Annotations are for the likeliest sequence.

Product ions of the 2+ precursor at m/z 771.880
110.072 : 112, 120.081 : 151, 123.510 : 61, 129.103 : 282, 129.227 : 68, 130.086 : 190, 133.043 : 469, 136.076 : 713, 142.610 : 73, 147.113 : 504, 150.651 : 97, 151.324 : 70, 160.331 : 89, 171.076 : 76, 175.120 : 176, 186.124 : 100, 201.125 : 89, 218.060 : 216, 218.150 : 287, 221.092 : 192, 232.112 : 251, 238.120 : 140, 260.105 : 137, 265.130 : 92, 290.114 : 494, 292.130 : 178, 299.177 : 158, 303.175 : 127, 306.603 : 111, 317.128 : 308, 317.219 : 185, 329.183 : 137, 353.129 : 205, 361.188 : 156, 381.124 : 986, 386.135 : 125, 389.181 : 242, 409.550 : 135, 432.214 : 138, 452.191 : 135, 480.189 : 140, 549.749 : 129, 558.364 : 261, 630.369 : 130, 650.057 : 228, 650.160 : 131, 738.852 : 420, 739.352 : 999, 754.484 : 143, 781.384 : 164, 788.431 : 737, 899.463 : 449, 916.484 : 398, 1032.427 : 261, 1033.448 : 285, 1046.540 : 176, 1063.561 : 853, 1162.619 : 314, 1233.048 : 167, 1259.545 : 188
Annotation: imm F = 120.081, y1-H2O = 129.103, y1-NH3 = 130.086, imm C(cam) = 133.043, imm Y = 136.076, y1 = 147.113, int. GC(cam) = 218.060, b2 = 221.092, int. C(cam)V-CO = 232.112, int. C(cam)V = 260.105, int. GC(cam)V = 317.128, a3 = 353.129, b3 = 381.124, b4 = 480.189, y5 = 630.369, y7 = 788.431, y8-NH3 = 899.463, y8 = 916.484, y9-NH3 = 1046.540, y9 = 1063.561, y10 = 1162.619
Call: YGC(cam)VFQGTNQQIK
Confidence in the match: very high
Other possibilities: -
Mods: carbamidomethylation on C3; Chemical formula: C67H103N19O21S; Calculated mass: 1541.7297 Da; Matched intensity: 52%; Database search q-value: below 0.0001; From protein: TNF receptor-associated factor 3 (Traf3, Q60803); Residues: 236-248; Order not shown by the fragments: Y1-G2, G7-T8, N9-I12

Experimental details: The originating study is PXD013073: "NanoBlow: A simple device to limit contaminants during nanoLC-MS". The biological material was derived from Mus musculus. The sample: material: brain tryptic digest; dose: 100 ng peptide injected. Enzyme used for proteolysis: trypsin. Instrument = Q Exactive; fragmentation = HCD.